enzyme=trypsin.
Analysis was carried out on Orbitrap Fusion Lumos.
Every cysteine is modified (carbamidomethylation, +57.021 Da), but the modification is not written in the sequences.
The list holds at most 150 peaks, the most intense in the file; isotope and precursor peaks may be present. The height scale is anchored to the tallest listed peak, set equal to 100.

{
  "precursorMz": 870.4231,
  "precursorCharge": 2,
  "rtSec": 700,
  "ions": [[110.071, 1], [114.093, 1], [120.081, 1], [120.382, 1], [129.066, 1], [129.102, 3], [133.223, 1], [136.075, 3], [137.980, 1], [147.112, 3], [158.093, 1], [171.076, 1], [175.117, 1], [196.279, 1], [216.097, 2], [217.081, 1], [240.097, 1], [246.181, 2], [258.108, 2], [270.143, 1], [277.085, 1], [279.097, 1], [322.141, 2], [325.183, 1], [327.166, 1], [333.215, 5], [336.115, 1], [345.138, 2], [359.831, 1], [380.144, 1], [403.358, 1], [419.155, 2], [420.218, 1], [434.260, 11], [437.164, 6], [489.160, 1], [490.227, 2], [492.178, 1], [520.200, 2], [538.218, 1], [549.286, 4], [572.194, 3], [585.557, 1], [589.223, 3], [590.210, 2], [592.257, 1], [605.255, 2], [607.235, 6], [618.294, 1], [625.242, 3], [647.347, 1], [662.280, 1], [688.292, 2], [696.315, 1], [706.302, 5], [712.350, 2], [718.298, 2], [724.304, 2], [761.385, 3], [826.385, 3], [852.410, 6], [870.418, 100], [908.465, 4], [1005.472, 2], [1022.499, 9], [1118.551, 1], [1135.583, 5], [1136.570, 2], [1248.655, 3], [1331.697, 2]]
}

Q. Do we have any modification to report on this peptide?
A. Yes, the peptide bears oxidation on M4.

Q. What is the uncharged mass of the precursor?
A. By the relation M = (m/z − 1.00728) × 2, M is 1738.832 Da.

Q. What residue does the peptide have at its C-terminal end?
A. Arginine, written R.

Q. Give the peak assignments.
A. 175.12 is y(1); 420.22 is y(4); 647.35 is y(6); 761.39 is y(7); 908.47 is y(8); 1022.50 is y(9); 1135.58 is y(10); 1248.66 is y(11); 216.10 is b(2); 345.14 is b(3); 492.18 is b(4); 605.26 is b(5); 158.09 is y(1)-17; 1005.47 is y(9)-17; 1118.55 is y(10)-17; 1331.70 is y(12)-64; 870.42 is precursor^2; 120.08 is Imm-F

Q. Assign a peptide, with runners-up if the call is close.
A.
1) TNEM[Oxidation]LLNFNNLSSAR, very strong, 99%

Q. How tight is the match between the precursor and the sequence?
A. The m/z should be 870.4227 in theory, so the error is +0.5 ppm.

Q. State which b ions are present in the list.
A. b2, b3, b4 and b5.

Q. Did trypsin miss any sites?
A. No missed cleavages.

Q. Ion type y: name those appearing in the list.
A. y1, y4, y6, y7, y8, y9, y10 and y11.